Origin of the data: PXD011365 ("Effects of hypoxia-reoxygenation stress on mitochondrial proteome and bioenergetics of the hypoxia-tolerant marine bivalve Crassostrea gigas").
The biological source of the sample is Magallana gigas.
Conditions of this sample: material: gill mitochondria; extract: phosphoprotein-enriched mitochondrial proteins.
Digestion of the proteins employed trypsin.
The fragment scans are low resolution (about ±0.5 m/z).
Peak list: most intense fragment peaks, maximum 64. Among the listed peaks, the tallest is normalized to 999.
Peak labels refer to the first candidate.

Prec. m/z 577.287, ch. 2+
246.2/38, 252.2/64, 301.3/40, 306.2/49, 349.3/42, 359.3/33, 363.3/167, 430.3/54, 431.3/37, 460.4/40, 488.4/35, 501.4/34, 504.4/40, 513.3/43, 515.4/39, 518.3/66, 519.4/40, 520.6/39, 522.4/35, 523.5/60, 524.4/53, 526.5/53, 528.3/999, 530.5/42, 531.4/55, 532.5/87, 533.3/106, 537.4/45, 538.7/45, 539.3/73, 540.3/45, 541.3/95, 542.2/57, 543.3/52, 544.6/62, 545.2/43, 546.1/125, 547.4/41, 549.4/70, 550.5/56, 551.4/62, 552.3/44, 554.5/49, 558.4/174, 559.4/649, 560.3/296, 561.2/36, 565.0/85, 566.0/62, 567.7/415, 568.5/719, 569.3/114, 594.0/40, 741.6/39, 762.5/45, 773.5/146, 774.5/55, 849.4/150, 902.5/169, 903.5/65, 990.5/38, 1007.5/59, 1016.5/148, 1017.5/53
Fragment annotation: {"560.3": "y5", "773.5": "y8 +GGV", "902.5": "y9 +E", "1016.5": "y10 +N", "252.2": "b2 +HN", "363.3": "b3-18", "849.4": "b9-17", "568.5": "p-18^2+", "569.3": "p-17^2+", "561.2": "y5 isotope", "774.5": "y8 isotope", "903.5": "y9 isotope", "1017.5": "y10 isotope"}
Sequences that fit:
1. HNEGGVGNTLR (0.90)
Formula: C46H76N18O17; Calculated mass: 1152.5636 Da; Intensity explained: 32%; Cleavages seen: 4 of 10; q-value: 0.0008; Stretches of unproven order: G4-V6, G7-R11